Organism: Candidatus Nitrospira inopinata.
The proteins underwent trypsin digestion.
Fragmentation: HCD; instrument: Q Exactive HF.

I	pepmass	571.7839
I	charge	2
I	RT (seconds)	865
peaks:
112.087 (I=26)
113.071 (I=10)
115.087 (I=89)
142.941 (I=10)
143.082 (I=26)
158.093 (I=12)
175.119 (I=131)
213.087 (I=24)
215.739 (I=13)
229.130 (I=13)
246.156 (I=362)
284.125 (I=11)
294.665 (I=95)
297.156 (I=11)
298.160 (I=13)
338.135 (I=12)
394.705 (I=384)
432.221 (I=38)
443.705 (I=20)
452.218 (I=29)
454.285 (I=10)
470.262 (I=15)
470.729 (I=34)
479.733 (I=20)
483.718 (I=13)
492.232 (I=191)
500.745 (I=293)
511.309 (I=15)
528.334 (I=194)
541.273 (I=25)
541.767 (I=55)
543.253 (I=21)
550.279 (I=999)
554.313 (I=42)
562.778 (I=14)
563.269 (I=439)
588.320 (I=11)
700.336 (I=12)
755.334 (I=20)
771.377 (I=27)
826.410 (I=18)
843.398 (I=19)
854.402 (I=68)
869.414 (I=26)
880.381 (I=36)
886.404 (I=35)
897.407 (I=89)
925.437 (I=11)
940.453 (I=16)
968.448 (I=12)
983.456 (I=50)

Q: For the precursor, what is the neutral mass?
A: Multiplying (m/z − 1.00728) by 2 gives a neutral mass of 1141.553 Da.

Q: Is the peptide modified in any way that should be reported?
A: Yes, specifically carbamylation on the N-terminus.

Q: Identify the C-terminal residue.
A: Arginine (R)

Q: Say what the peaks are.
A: 563.27: p-NH3++, 394.71: y(7)++, 246.16: y(2)+, 500.75: y(9)++, 492.23: y(9)-NH3++, 175.12: y(1)+, 294.67: y(5)++, 897.41: b(8)+, 115.09: a(1)+, 983.46: y(9)-NH3+, 432.22: y(4)+, 880.38: b(8)-NH3+, 886.40: y(8)-NH3+, 452.22: y(8)++, 771.38: y(7)-NH3+, 143.08: b(1)+, 112.09: immonium R-NH3, 869.41: a(8)+, 213.09: int(PD), 443.71: y(8)-NH3++, 940.45: a(9)+, 562.78: p-H2O++, 229.13: y(2)-NH3+, 158.09: y(1)-NH3+, 968.45: b(9)+, 700.34: y(6)-NH3+, 588.32: y(5)+, 284.13: int(PDA)

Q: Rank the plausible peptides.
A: [Carbamyl]-VPDAERGEAR (probable)

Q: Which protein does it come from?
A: Cytochrome c domain-containing protein (NITINOP_3148, A0A0S4KY46), residues 36 to 45.